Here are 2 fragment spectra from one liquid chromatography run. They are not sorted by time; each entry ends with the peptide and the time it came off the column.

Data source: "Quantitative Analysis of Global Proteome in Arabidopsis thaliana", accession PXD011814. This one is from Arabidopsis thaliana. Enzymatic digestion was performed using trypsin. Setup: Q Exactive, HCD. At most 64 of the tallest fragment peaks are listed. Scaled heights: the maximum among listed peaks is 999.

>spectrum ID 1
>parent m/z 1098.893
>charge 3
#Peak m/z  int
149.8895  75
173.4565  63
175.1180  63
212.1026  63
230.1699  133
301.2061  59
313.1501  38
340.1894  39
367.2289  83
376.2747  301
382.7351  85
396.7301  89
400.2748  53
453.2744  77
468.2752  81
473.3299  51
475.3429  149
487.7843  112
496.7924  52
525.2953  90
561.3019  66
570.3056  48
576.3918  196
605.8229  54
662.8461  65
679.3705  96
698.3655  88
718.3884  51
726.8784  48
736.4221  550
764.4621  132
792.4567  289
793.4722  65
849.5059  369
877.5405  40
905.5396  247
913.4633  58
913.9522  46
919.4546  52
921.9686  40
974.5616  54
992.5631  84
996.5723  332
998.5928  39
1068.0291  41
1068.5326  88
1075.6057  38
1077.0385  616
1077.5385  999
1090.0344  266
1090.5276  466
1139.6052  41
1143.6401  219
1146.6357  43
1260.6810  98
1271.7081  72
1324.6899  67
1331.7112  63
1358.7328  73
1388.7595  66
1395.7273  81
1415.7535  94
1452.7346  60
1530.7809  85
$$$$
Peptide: [+229.1629]-HTGPGILSM[+15.9949]ANAGPNTN[+0.9840]GSQFFIC[+57.0215]TVK[+229.1629]
ID confidence: 98%
Fragment assignments:
m/z 376.2747: y1 +K[+229.1629]
m/z 475.3429: y2 +V
m/z 576.3918: y3 +T
m/z 736.4221: y4 +C[+57.0215]
m/z 849.5059: y5 +I
m/z 996.5723: y6 +F
m/z 1143.6401: y7 +F
m/z 1271.7081: y8 +Q
m/z 1358.7328: y9 +S
m/z 1415.7535: y10 +G
m/z 1530.7809: y11 +N[+0.9840]
m/z 921.9686: y14²⁺ +PNT
m/z 367.2289: b1 +[+229.1629]-H
m/z 468.2752: b2 +T
m/z 525.2953: b3 +G
m/z 679.3705: b5 +PG
m/z 340.1894: b5²⁺
m/z 792.4567: b6 +I
m/z 396.7301: b6²⁺
m/z 905.5396: b7 +L
m/z 453.2744: b7²⁺
m/z 992.5631: b8 +S
m/z 496.7924: b8²⁺
m/z 1139.6052: b9 +M[+15.9949]
m/z 570.3056: b9²⁺
m/z 605.8229: b10²⁺ +A
m/z 1324.6899: b11 +N
m/z 662.8461: b11²⁺
m/z 1395.7273: b12 +A
m/z 698.3655: b12²⁺
m/z 1452.7346: b13 +G
m/z 726.8784: b13²⁺
m/z 974.5616: b8-H2O
m/z 487.7843: b8-H2O²⁺
m/z 1075.6057: b9-CH4SO
m/z 561.3019: b9-H2O²⁺
m/z 1260.6810: b11-CH4SO
m/z 764.4621: a6
m/z 877.5405: a7
m/z 212.1026: internal PN
m/z 313.1501: internal PNT
m/z 230.1699: tag ion
RT: 28.6 min

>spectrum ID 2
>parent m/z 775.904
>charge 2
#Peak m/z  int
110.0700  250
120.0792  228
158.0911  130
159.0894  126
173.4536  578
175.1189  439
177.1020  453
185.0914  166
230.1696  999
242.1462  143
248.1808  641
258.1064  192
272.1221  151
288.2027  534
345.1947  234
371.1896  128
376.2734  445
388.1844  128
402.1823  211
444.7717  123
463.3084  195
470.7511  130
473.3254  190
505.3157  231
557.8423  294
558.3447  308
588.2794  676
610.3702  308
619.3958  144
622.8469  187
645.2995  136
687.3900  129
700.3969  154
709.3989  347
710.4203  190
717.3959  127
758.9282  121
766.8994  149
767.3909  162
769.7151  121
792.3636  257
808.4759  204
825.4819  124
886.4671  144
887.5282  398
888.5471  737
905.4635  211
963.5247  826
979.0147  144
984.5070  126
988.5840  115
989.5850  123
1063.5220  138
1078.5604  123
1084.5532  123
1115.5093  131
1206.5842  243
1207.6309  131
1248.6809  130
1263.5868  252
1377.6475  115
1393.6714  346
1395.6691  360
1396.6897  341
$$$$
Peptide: [+229.1629]-DQN[+0.9840]GFISAAELR
ID confidence: 99%
Fragment assignments:
m/z 175.1189: y1 +R
m/z 288.2027: y2 +L
m/z 963.5247: y9
m/z 1078.5604: y10 +N[+0.9840]
m/z 345.1947: b1 +[+229.1629]-D
m/z 588.2794: b3 +QN[+0.9840]
m/z 645.2995: b4 +G
m/z 792.3636: b5 +F
m/z 905.4635: b6 +I
m/z 1063.5220: b8 +SA
m/z 1263.5868: b10 +AE
m/z 158.0911: y1-NH3
m/z 766.8994: parent-H2O²⁺
m/z 767.3909: parent-NH3²⁺
m/z 272.1221: internal AAE
m/z 120.0792: imm F
m/z 230.1696: tag ion
RT: 25.8 min